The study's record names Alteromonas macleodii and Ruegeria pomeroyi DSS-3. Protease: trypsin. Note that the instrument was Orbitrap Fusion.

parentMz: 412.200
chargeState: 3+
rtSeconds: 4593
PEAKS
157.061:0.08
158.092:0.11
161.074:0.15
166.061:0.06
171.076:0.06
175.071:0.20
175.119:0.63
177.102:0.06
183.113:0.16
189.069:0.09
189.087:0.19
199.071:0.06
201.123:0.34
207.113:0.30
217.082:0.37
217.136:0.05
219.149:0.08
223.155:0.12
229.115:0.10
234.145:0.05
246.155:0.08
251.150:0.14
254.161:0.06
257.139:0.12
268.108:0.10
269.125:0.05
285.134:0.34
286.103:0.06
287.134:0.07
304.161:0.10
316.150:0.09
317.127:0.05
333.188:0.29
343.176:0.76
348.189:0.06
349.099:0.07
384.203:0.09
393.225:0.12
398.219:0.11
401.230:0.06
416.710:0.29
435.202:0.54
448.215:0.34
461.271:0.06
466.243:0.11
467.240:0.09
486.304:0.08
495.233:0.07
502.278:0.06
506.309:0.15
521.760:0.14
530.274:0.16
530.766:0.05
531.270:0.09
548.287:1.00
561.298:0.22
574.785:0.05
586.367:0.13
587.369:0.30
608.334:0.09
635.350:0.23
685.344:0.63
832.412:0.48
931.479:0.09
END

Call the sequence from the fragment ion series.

The precursor has m/z 412.200 and charge 3+, which gives a neutral mass of 1233.578 Da.

y fragments, read from the C-terminus, starting with one water and one proton (19.018):
y1 175.119: +156.101 = R
y2 304.161: +129.042 = E
y3 435.202: +131.041 = M
y4 548.287: +113.085 = L/I
y5 685.344: +137.057 = H
y6 832.412: +147.068 = F
y7 931.479: +99.067 = V
What remains between the final y ion and the whole peptide (MH+)? 303.11 = a gap, left open

Putting the steps together: <303.11>VFHLMER. This is not a full sequence. Read L as L or I.

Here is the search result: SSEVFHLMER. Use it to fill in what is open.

SSE accounts for the 303.11 gap (calc. 303.107).
Calculated mass 1233.581 Da; observed 1233.578 Da.

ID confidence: 99%
Peaks accounted for: y4 = 548.287, y5^2 = 343.176, y5 = 685.344, y1 = 175.119, y3 = 435.202, y6 = 832.412, int. SE = 217.082, int. FH = 285.134, y6^2 = 416.710, b2 = 175.071, int. SE-CO = 189.087, y4-H2O = 530.274, y8-H2O^2 = 521.760, int. HL = 251.150, int. FH-CO = 257.139, int. HL-CO = 223.155, y7^2 = 466.243, y1-NH3 = 158.092, int. FHL = 398.219, y2 = 304.161, int. SEV = 316.150, int. VFH = 384.203, y7 = 931.479, b2-H2O = 157.061, y2-NH3 = 287.134, int. SE-H2O = 199.071, b3-H2O = 286.103, y8^2 = 530.766